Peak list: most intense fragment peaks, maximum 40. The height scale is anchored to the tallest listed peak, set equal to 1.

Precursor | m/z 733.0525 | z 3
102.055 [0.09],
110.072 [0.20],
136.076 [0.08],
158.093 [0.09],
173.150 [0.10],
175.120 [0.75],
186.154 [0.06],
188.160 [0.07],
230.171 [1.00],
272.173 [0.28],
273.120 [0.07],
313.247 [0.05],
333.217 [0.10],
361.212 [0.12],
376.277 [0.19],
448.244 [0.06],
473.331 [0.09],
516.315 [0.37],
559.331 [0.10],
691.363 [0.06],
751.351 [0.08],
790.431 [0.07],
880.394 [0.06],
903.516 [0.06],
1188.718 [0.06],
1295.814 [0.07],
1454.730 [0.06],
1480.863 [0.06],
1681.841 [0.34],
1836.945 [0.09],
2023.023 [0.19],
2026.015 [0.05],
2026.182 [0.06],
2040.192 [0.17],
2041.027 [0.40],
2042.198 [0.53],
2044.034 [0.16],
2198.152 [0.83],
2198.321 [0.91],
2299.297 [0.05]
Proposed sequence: [+229.1629]-MSSSEEESK[+229.1629]IDLLDR (confidence 99%)
Calculated mass: 2196.1350 Da; Precursor mass error: +0.3 ppm; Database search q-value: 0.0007; Source protein: Tyrosine--tRNA ligase, cytoplasmic (YARS1, P54577); Position in protein: 223-237; Measured neutral mass: 2196.136 Da; Order not fixed by the main ion series: S3-E5, S8-D11, L12-D14
Explained peaks: tag ion (230.171), y1 (175.120), y4 (516.315), b11 (1681.841), b14 (2023.023), b1 (361.212), a1 (333.217), y14 (1836.945), immonium E (102.055), y1-NH3 (158.093), b5 (751.351), y2-NH3 (273.120), b6 (880.394), y8 (1188.718), b2 (448.244)

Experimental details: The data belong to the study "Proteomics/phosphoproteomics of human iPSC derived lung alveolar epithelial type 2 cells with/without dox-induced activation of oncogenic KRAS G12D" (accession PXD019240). The sample material stems from Homo sapiens. The sample: strain: iPSC line with NKX2-1 GFP and SFTPC tdTomato reporters; material: iPSC-derived alveolar epithelial type 2 cells; genotype: doxycycline-inducible KRAS G12D in AAVS1; extract: whole proteome; tmt mix: doxycycline vs vehicle. The protease here was trypsin. Spectra were acquired on Q Exactive HF-X. Charge deconvolution was applied to those fragments whose charge was readable.